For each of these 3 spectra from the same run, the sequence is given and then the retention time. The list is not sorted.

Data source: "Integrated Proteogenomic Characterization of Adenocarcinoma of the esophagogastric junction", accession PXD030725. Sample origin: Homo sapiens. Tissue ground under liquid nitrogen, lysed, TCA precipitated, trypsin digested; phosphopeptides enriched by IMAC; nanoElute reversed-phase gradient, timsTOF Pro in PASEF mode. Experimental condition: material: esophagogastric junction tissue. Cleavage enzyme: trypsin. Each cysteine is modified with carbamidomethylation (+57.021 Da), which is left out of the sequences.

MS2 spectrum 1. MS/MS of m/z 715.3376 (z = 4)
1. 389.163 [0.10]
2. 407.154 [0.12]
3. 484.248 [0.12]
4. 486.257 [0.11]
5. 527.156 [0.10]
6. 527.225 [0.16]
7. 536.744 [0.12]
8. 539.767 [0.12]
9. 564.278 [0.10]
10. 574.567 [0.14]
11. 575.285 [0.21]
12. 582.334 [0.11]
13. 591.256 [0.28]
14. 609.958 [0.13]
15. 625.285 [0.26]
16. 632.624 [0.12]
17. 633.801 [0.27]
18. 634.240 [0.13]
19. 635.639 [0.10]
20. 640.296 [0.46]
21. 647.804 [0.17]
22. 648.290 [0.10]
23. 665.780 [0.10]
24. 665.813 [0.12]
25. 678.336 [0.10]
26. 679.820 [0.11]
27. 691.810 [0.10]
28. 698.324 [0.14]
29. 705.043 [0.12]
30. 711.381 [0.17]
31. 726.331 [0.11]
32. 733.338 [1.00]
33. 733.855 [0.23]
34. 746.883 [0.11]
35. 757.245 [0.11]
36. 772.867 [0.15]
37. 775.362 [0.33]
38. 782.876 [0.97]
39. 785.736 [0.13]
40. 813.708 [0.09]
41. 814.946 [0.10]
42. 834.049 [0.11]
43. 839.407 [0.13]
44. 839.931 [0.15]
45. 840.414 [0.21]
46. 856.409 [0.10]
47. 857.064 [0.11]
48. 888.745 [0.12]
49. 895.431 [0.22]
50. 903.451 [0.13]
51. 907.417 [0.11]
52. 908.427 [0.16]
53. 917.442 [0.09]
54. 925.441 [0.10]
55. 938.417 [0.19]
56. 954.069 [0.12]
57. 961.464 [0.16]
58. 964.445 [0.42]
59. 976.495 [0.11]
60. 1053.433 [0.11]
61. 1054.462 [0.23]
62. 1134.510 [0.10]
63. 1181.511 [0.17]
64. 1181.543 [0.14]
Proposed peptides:
  YQKPEEYDQLVWMAIGHQGDHWK (99%)
Ion assignments:
m/z 907.417: y7
m/z 964.445: y8
m/z 640.296: y11²⁺
m/z 733.338: y12²⁺
m/z 782.876: y13²⁺
m/z 839.407: y14²⁺
m/z 903.451: y15²⁺
m/z 813.708: y20³⁺
m/z 856.409: y21³⁺
m/z 775.362: b6
m/z 938.417: b7
m/z 1053.433: b8
m/z 527.225: b8²⁺
m/z 1181.511: b9
m/z 591.256: b9²⁺
m/z 647.804: b10²⁺
m/z 625.285: y5-NH3
m/z 389.163: internal-WMA
m/z 407.154: internal-YDQ
RT (min): 62.2

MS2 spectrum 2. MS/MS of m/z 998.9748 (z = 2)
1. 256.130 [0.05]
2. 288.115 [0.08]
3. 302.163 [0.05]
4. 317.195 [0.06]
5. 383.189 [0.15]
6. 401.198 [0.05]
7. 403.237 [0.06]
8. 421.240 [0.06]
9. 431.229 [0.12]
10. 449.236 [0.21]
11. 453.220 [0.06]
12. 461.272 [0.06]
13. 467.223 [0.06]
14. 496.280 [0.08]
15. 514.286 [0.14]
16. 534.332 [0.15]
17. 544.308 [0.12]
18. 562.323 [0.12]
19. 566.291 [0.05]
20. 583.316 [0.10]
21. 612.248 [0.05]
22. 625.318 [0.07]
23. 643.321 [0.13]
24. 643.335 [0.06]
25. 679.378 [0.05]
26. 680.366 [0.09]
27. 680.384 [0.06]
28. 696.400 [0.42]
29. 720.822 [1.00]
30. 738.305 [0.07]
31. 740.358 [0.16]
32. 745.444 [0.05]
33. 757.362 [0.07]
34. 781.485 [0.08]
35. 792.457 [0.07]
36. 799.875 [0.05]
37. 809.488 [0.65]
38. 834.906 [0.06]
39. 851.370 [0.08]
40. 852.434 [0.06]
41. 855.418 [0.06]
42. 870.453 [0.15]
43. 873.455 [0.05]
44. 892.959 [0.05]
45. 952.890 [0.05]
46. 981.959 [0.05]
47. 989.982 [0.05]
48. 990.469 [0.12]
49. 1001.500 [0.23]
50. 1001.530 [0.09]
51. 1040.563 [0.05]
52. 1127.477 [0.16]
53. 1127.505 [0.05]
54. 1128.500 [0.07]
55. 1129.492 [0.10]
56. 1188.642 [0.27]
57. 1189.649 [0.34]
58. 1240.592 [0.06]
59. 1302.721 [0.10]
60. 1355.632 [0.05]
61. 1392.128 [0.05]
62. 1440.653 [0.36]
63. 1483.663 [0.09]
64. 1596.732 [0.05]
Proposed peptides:
  GETILENIEFLEDTDMK (99%)
Ion assignments:
m/z 738.305: y6
m/z 851.370: y7
m/z 1127.505: y9
m/z 1240.592: y10
m/z 1483.663: y12
m/z 1596.732: y13
m/z 855.418: y14²⁺
m/z 288.115: b3
m/z 401.198: b4
m/z 514.286: b5
m/z 643.335: b6
m/z 757.362: b7
m/z 870.453: b8
m/z 383.189: b4-H2O
m/z 496.280: b5-H2O
m/z 625.318: b6-H2O
m/z 740.358: b7-NH3
m/z 852.434: b8-H2O
m/z 989.982: p-H2O²⁺
m/z 990.469: p-NH3²⁺
RT (min): 80.7

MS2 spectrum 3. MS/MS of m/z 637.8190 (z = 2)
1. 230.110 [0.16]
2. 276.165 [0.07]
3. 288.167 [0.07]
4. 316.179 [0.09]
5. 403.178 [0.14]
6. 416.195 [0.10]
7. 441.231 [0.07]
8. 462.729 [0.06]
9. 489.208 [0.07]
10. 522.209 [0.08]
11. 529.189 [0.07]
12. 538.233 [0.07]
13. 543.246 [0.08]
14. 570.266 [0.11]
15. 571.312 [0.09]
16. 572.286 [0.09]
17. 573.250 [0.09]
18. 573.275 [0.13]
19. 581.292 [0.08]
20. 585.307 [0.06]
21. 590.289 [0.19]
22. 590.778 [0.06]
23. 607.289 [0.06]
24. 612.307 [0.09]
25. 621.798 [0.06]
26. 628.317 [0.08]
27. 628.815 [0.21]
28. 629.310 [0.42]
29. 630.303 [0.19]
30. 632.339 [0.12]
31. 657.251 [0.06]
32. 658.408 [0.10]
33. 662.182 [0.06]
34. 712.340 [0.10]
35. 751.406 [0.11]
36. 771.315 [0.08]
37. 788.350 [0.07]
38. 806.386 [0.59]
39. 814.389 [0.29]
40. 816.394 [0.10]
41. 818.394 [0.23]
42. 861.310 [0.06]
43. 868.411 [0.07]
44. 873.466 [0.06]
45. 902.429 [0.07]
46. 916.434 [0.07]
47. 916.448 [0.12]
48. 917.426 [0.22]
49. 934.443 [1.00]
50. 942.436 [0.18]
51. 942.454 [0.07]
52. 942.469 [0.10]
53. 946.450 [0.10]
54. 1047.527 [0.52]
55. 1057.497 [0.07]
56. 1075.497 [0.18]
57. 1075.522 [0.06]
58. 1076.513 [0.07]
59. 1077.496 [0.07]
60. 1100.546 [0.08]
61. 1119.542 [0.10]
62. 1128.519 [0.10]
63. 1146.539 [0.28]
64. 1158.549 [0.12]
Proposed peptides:
  KAEQEVEQWK (99%)
Ion assignments:
m/z 590.289: y4
m/z 818.394: y6
m/z 946.450: y7
m/z 1075.497: y8
m/z 1146.539: y9
m/z 814.389: b7
m/z 942.454: b8
m/z 1128.519: b9
m/z 572.286: y4-H2O
m/z 573.275: y4-NH3
m/z 1057.497: y8-H2O
m/z 462.729: b8-H2O²⁺
m/z 628.815: p-H2O²⁺
m/z 629.310: p-NH3²⁺
RT (min): 12.9